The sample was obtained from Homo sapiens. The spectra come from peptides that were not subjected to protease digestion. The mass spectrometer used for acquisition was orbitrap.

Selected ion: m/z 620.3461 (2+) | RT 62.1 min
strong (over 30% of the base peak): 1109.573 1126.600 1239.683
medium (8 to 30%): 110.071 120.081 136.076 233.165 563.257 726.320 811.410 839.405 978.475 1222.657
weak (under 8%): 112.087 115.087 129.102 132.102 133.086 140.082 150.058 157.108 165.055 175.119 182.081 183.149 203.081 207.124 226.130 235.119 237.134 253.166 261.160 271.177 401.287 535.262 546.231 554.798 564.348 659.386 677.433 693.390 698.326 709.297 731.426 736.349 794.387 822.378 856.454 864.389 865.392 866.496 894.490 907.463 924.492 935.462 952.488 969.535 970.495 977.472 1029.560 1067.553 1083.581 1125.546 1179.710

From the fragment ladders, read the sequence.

The precursor is at m/z 620.3461, its charge is 2+, and its neutral mass is 1238.678 Da.

y ions: C-terminus first, starting mass water plus a proton (19.018):
y1 132.102: +113.084 = L/I
y3 401.287: +269.185 = tentatively L/I + R, order unknown
y5 677.433: +276.146 = tentatively L/I + Y, order unknown
y7 969.535: +292.102 = tentatively E + Y, order unknown
y8 1083.581: +114.046 = N
Step from the last y ion to MH+: 156.10 = R

Stepping through the b ions from the N-terminus, beginning from a proton (1.007):
b 563.257: +562.250 = a gap of unknown composition
b 726.320: +163.063 = Y
b 839.405: +113.085 = L/I
b 952.488: +113.083 = L/I
From the last b ion to the whole peptide (MH+ - H2O): 269.19 = tentatively L/I + R, order unknown

Given the precursor mass, the b ion at 952.488 and the y ion at 132.102 break bonds that are 156.10 apart: R

Sequence with mass gaps: RN[292.102 Da]YLLRL. Any L could be I.

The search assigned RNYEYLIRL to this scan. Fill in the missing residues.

YE weighs 292.106, for the gap of 292.102.
The peptide's calculated mass is 1238.677 Da.

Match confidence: 0.99
Marked peaks: y1 = 132.102; y3 = 401.287; y5 = 677.433; y7 = 969.535; y8 = 1083.581; b4 = 563.257; b5 = 726.320; b6 = 839.405; b7 = 952.488; b8++ = 554.798; y2-NH3 = 271.177; b4-NH3 = 546.231; b5-NH3 = 709.297; b6-NH3 = 822.378; b7-NH3 = 935.462; a4 = 535.262; a5 = 698.326; a6 = 811.410; a7 = 924.492; precursor = 1239.683; immonium R-NH3 = 112.087; immonium Y = 136.076